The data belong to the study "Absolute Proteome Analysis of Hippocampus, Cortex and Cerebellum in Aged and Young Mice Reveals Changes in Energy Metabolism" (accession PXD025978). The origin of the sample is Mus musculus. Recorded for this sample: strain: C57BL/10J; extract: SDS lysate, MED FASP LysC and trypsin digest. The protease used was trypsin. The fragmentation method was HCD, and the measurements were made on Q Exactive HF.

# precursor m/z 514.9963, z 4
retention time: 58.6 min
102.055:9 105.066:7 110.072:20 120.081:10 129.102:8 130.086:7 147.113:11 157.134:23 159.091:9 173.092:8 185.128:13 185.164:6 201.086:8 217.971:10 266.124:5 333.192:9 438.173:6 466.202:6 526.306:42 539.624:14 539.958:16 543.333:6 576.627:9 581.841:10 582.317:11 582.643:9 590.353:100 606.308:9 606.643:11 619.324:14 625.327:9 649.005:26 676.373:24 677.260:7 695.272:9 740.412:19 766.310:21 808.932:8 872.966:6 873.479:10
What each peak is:
526.306: y4-NH3
110.072: H immonium
740.412: y6-H2O
147.113: y1
120.081: F immonium
159.091: W immonium
102.055: E immonium
333.192: y2
129.102: y1-H2O
130.086: y1-NH3
543.333: y4
Suggested sequence: QEAEFGHFHESQSPIWK 60%; else something else 40%
Neutral mass: 2055.956 Da